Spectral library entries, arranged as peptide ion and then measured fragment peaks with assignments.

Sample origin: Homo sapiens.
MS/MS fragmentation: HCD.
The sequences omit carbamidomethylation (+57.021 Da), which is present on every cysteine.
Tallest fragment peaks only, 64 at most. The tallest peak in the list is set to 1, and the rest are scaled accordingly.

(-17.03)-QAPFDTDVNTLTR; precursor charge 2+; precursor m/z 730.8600
• ion 120.082: 0.05 <F immonium>
• ion 155.084: 0.01 <a2>
• ion 175.121: 0.15 <y1>
• ion 197.094: 0.04
• ion 217.085: 0.07 <internal DT>
• ion 217.136: 0.67 <internal PF-CO>
• ion 245.131: 0.24 <internal PF>
• ion 259.142: 0.03 <y2-NH3>
• ion 263.105: 0.02 <b3-NH3>
• ion 276.170: 0.22 <y2>
• ion 280.132: 0.31 <b3>
• ion 288.173: 0.03
• ion 314.101: 0.01
• ion 314.154: 0.02
• ion 332.116: 0.02
• ion 360.159: 1.00 <internal PFD>
• ion 372.230: 0.01 <y3-NH3>
• ion 389.255: 0.13 <y3>
• ion 399.206: 0.09 <a4>
• ion 427.204: 0.04 <b4>
• ion 433.213: 0.01
• ion 443.197: 0.07
• ion 461.209: 0.16 <internal PFDT>
• ion 472.291: 0.01 <y4-H2O>
• ion 490.304: 0.20 <y4>
• ion 508.759: 0.03 <y9-H2O²⁺>
• ion 530.233: 0.01
• ion 540.214: 0.02
• ion 542.231: 0.05 <b5>
• ion 558.226: 0.15
• ion 576.236: 0.27 <internal PFDTD>
• ion 582.295: 0.03 <y10-H2O²⁺>
• ion 586.336: 0.04 <y5-H2O>
• ion 587.323: 0.06 <y5-NH3>
• ion 588.316: 0.01
• ion 604.348: 0.55 <y5>
• ion 621.816: 0.03
• ion 622.309: 0.02
• ion 625.268: 0.01 <b6-H2O>
• ion 630.821: 0.31 <y11-H2O²⁺>
• ion 639.827: 0.44 <y11²⁺>
• ion 643.279: 0.13 <b6>
• ion 647.311: 0.02
• ion 675.305: 0.04 <internal PFDTDV>
• ion 685.408: 0.01 <y6-H2O>
• ion 686.392: 0.03 <y6-NH3>
• ion 703.417: 0.50 <y6>
• ion 721.854: 0.01 <prec-H2O²⁺>
• ion 740.301: 0.05 <b7-H2O>
• ion 758.308: 0.04 <b7>
• ion 800.432: 0.02 <y7-H2O>
• ion 801.420: 0.02 <y7-NH3>
• ion 818.445: 0.69 <y7>
• ion 875.470: 0.02
• ion 901.487: 0.05 <y8-H2O>
• ion 902.469: 0.05 <y8-NH3>
• ion 919.494: 0.81 <y8>
• ion 1016.512: 0.28 <y9-H2O>
• ion 1034.522: 0.87 <y9>
• ion 1054.464: 0.02 <b10-H2O>
• ion 1163.579: 0.12 <y10-H2O>
• ion 1181.593: 0.37 <y10>
• ion 1183.581: 0.05
• ion 1278.639: 0.01 <y11>
Assignment confidence: 99%

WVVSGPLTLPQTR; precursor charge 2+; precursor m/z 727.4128
• ion 120.082: 0.36
• ion 129.103: 0.05
• ion 130.066: 0.07
• ion 136.068: 0.06
• ion 136.076: 0.57
• ion 147.113: 0.05
• ion 150.422: 0.07
• ion 159.092: 0.18 <W immonium>
• ion 163.701: 0.06
• ion 173.130: 0.08
• ion 175.119: 0.11 <y1>
• ion 183.150: 0.09
• ion 187.109: 0.11 <internal VS>
• ion 199.182: 0.06
• ion 200.140: 0.08
• ion 201.124: 0.08
• ion 219.101: 0.37
• ion 226.114: 0.06
• ion 241.134: 0.13
• ion 253.118: 0.11
• ion 258.162: 0.81 <a2>
• ion 259.784: 0.07
• ion 278.704: 0.08
• ion 284.163: 0.08
• ion 286.156: 0.72 <b2>
• ion 308.008: 0.07
• ion 354.461: 0.08
• ion 355.071: 0.13
• ion 357.073: 0.08
• ion 359.029: 0.13
• ion 376.152: 0.14
• ion 382.165: 0.14
• ion 385.224: 0.15 <b3>
• ion 472.211: 0.11
• ion 501.279: 0.86 <y4>
• ion 614.363: 0.20 <y5>
• ion 619.290: 0.09
• ion 715.402: 0.28 <y6>
• ion 716.417: 0.13
• ion 766.384: 0.12
• ion 925.554: 0.54 <y8>
• ion 982.567: 0.44 <y9>
• ion 1069.601: 1.00 <y10>
• ion 1168.667: 0.67 <y11>
• ion 1415.430: 0.11
Assignment confidence: 99%

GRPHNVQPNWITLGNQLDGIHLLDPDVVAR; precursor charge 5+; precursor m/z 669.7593
• ion 243.110: 0.04 <internal NQ>
• ion 251.150: 0.09 <internal IH>
• ion 272.173: 0.11
• ion 281.646: 0.12 <b5²⁺>
• ion 308.175: 0.04 <internal GIH>
• ion 312.157: 0.04 <internal PDV>
• ion 317.184: 0.05
• ion 331.181: 0.05 <b6²⁺>
• ion 339.694: 0.06
• ion 381.202: 0.03
• ion 395.211: 0.27 <b7²⁺>
• ion 398.183: 0.10 <internal PNW>
• ion 423.203: 0.03 <internal DGIH>
• ion 443.746: 0.03
• ion 444.295: 0.26 <y4>
• ion 448.240: 0.10 <b4>
• ion 461.901: 0.03
• ion 479.264: 0.04 <internal HLLD>
• ion 486.768: 0.03
• ion 500.760: 0.38 <b9²⁺>
• ion 536.285: 0.11
• ion 559.991: 0.03
• ion 563.289: 0.05
• ion 567.818: 0.13 <y10²⁺>
• ion 571.286: 0.04
• ion 571.798: 0.05
• ion 576.291: 0.03 <internal PHNVQ>
• ion 578.298: 0.05
• ion 579.803: 0.12
• ion 585.282: 0.06 <b10-NH3²⁺>
• ion 593.796: 0.35 <b10²⁺>
• ion 615.114: 0.03
• ion 628.327: 0.03
• ion 633.359: 0.10 <a6>
• ion 649.372: 0.04
• ion 652.876: 0.05 <y12²⁺>
• ion 653.370: 0.06
• ion 656.374: 1.00 <y6>
• ion 661.351: 0.14 <b6>
• ion 683.348: 0.05
• ion 691.866: 0.13 <b12-H2O²⁺>
• ion 692.357: 0.12 <b12-NH3²⁺>
• ion 698.355: 0.04
• ion 701.372: 0.04 <y13-H2O²⁺>
• ion 710.380: 0.04 <y13²⁺>
• ion 761.412: 0.05
• ion 766.933: 0.11 <y14²⁺>
• ion 771.402: 0.18 <y7>
• ion 789.413: 0.56 <b7>
• ion 801.376: 0.10
• ion 802.367: 0.04
• ion 884.488: 0.29 <y8>
• ion 886.483: 0.04
• ion 908.478: 0.10
• ion 916.492: 0.12 <y17²⁺>
• ion 946.556: 0.11
• ion 967.523: 0.03
• ion 974.015: 0.04
• ion 997.574: 0.17 <y9>
• ion 1000.519: 0.20 <b9>
• ion 1134.632: 0.25 <y10>
• ion 1176.598: 0.04
• ion 1304.743: 0.05 <y12>
• ion 1419.768: 0.04 <y13>
Assignment confidence: 99%

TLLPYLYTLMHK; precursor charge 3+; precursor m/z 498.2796
• ion 110.071: 0.54 <H immonium>
• ion 111.044: 0.05
• ion 129.055: 0.05
• ion 129.102: 0.12 <y1-H2O>
• ion 130.086: 0.05 <y1-NH3>
• ion 136.075: 0.30 <Y immonium>
• ion 142.122: 0.04
• ion 143.117: 0.06
• ion 147.112: 0.10 <y1>
• ion 155.092: 0.07
• ion 159.113: 0.09
• ion 171.149: 0.11
• ion 183.149: 0.06
• ion 185.165: 0.15
• ion 187.108: 0.21
• ion 187.144: 1.00 <a2>
• ion 199.144: 0.16
• ion 204.134: 0.09
• ion 211.144: 0.05
• ion 213.159: 0.31
• ion 215.140: 0.30 <b2>
• ion 216.129: 0.07
• ion 233.128: 0.36
• ion 249.097: 0.05
• ion 249.158: 0.05
• ion 255.169: 0.06
• ion 261.123: 0.29
• ion 266.124: 0.09
• ion 266.160: 0.09 <y2-H2O>
• ion 267.206: 0.06
• ion 268.165: 0.52
• ion 269.105: 0.05
• ion 282.181: 0.14
• ion 284.171: 0.16 <y2>
• ion 286.176: 0.36
• ion 300.191: 0.50
• ion 301.149: 0.04
• ion 312.228: 0.07
• ion 318.176: 0.08
• ion 339.238: 0.06
• ion 354.239: 0.06
• ion 357.250: 0.05
• ion 367.234: 0.24
• ion 371.264: 0.13
• ion 374.206: 0.12 <internal LPY>
• ion 381.150: 0.05
• ion 381.249: 0.26
• ion 385.245: 0.05
• ion 399.259: 0.32
• ion 415.213: 0.08 <y3>
• ion 481.727: 0.05
• ion 490.734: 0.05
• ion 528.300: 0.05 <y4>
• ion 567.233: 0.06
• ion 583.306: 0.13 <y9²⁺>
• ion 617.338: 0.04
• ion 629.344: 0.11 <y5>
• ion 680.313: 0.07
• ion 732.369: 0.06
• ion 792.408: 0.17 <y6>
• ion 843.397: 0.04
• ion 860.426: 0.05
• ion 905.488: 0.15 <y7>
• ion 1068.554: 0.11 <y8>
Assignment confidence: 99%